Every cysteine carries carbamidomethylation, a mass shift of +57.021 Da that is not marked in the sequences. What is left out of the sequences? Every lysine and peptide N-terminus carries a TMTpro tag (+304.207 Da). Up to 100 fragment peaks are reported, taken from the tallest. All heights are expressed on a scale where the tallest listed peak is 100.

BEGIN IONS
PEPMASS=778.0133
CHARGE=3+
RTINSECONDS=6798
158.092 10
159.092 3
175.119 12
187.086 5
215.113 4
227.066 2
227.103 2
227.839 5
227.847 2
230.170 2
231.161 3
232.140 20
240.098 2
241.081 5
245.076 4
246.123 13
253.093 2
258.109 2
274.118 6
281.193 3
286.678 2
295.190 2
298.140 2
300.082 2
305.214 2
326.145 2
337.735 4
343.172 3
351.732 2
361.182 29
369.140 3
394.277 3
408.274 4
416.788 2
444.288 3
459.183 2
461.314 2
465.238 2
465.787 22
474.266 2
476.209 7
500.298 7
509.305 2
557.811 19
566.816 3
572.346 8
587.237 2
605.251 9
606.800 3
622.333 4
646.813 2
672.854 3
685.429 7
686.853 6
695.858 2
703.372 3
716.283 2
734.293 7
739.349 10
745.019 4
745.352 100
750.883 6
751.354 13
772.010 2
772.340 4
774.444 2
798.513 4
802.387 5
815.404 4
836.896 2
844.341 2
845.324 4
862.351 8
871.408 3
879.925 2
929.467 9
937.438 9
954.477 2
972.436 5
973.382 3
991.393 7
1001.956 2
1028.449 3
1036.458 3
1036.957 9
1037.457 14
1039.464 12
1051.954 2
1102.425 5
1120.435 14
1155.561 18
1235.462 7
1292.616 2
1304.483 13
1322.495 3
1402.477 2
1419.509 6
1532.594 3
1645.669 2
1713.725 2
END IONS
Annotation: 175.12 y1 +R | 232.14 y2 +G | 361.18 y3 +E | 476.21 y4 +D | 605.25 y5 +E | 734.29 y6 +E | 862.35 y7 +Q | 991.39 y8 +E | 1120.44 y9 +E | 1235.46 y10 +D | 461.31 b1 +R | 231.16 b1²⁺ | 295.19 b2²⁺ +Q | 351.73 b3²⁺ +L | 408.27 b4²⁺ +L | 465.79 b5²⁺ +D | 606.80 b7²⁺ +S(+79.97)D | 158.09 y1-NH3 | 215.11 y2-NH3 | 343.17 y3-H2O | 459.18 y4-NH3 | 587.24 y5-H2O | 716.28 y6-H2O | 844.34 y7-H2O | 845.32 y7-NH3 | 973.38 y8-H2O | 1102.43 y9-H2O | 1304.48 y11-H3PO4 | 1419.51 y12-H3PO4 | 1532.59 y13-H3PO4 | 1645.67 y14-H3PO4 | 572.35 b2-NH3 | 286.68 b2-NH3²⁺ | 685.43 b3-NH3 | 798.51 b4-NH3 | 500.30 b6-H3PO4²⁺ | 557.81 b7-H3PO4²⁺ | 622.33 b8-H3PO4²⁺ | 686.85 b9-H3PO4²⁺ | 750.88 b10-H3PO4²⁺ | 815.40 b11-H3PO4²⁺ | 879.93 b12-H3PO4²⁺ | 937.44 b13-H3PO4²⁺ | 1001.96 b14-H3PO4²⁺ | 745.35 precursor-H3PO4³⁺ | 772.01 precursor-H2O³⁺ | 772.34 precursor-NH3³⁺ | 227.07 int(DE-H2O) | 240.10 int(EQ-H2O) | 245.08 int(DE) | 258.11 int(EQ) | 305.21 cleaved tag
Sequences that fit:
1) RQLLDS(+79.97)DEEQEEDEGR	0.99
Modifications: phosphorylation on S6
Theoretical neutral mass: 2331.0188 Da
Backbone bonds with an ion: 15 of 15
Protein: Protein timeless homolog (TIMELESS, Q9UNS1)

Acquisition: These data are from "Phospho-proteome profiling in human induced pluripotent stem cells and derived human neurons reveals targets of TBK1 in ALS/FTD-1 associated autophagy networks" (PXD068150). organism=Homo sapiens. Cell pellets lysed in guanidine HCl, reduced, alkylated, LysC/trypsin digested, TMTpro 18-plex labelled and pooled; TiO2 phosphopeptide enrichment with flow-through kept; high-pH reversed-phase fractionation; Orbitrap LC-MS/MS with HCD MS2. Recorded for this sample: method: TMTpro 18-plex, Orbitrap HCD MS2. Peptides were generated by digestion with trypsin. The fragments were produced by HCD.